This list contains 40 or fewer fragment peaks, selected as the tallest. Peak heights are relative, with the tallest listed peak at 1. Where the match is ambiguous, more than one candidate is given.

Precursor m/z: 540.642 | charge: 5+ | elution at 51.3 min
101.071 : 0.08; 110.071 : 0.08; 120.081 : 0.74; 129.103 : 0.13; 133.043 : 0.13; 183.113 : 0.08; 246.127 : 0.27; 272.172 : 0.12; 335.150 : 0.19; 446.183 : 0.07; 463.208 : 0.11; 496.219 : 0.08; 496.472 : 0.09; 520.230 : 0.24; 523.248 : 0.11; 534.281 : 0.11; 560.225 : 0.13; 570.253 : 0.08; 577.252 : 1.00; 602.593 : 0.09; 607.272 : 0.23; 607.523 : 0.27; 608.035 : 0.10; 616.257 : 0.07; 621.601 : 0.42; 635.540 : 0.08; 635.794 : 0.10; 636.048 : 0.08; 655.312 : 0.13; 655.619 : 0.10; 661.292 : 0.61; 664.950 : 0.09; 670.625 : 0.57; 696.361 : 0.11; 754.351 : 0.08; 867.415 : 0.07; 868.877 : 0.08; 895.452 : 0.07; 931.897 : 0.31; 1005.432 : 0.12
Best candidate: C[Carbamidomethyl]LFDRQC[Carbamidomethyl]AHVC[Carbamidomethyl]RSDGFIGGQC[Carbamidomethyl]R
Match probability: 90%
Chemical formula: C109H171N39O34S4
Cleavages seen: 7 of 21
Observed mass: 2698.174 Da
Order taken from the database: C1-D14, C21-R22
Fragment assignments: 335.150 is y(2), 463.208 is y(3), 520.230 is y(4), 577.252 is y(5), 602.593 is b(14)^3, 931.897 is b(15)^2, 621.601 is b(15)^3, 1005.432 is b(16)^2, 670.625 is b(16)^3, 446.183 is y(3)-17, 560.225 is y(5)-17, 496.219 is y(9)-18^2, 133.043 is a(1), 246.127 is a(2), 101.071 is immonium Q, 110.071 is immonium H, 120.081 is immonium F

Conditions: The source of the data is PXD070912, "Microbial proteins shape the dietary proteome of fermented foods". Recorded for this sample: material: tempeh; extract: SDS lysate, S-Trap tryptic peptides. Enzyme: trypsin. Data were collected with HCD fragmentation on Orbitrap Exploris 480.